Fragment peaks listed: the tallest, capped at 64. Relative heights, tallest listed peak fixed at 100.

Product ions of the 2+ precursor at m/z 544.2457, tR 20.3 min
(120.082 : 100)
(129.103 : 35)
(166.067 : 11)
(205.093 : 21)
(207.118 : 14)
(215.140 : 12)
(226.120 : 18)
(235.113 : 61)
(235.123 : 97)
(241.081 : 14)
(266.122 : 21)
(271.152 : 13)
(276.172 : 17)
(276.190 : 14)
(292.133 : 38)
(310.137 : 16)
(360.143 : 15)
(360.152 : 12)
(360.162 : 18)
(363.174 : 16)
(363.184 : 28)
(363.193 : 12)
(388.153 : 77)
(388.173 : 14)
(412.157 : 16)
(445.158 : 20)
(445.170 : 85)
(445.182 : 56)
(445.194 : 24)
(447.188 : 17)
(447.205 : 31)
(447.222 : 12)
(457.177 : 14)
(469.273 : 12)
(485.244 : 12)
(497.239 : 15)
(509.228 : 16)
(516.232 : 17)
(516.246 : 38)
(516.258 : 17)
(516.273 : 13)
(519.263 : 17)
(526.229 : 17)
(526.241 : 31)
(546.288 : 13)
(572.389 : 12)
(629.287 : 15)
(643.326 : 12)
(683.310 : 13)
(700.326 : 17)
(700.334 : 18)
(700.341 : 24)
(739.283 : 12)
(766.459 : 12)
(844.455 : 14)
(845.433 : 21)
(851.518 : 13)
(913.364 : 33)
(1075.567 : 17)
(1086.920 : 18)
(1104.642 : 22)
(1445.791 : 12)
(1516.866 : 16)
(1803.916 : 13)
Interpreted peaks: y2 +QY (310.137), y3 +H (447.205), y5 +VP (643.326), y6 +G (700.341), b2 +(pyro)-QE (241.081), b3 +F (388.153), b4 +G (445.170), y4-H2O (526.241), y6-NH3 (683.310), b5-H2O (526.229), b8-NH3++ (445.194), a3 (360.152), F immonium (120.082)
Putative peptide: (pyro)-QEFGVPHQY
Confidence in the match: 98%
Competing matches: n/a
Mods: cyclisation to pyroglutamate on the N-terminus | Calculated mass: 1086.4771 Da | Error: -0.2 ppm | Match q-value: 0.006 | Taxon: Homo sapiens | Measured neutral mass: 1086.477 Da | Residues the ladder does not order: Q1-E2, V5-P6, Q8-Y9

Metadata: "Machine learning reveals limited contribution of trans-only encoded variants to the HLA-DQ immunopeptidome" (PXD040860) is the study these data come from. The sample originates from Homo sapiens. Sample details: run type: fraction series; strain: IHW09090; material: HLA-homozygous B lymphoblastoid cells; medium: RPMI with 15% fetal bovine serum and sodium pyruvate; extract: HLA-DQ-bound peptides (SPVL3 antibody affinity eluate); fraction: RP-HPLC fraction 21. Digestion enzyme: none used. Acquired on TripleTOF 5600.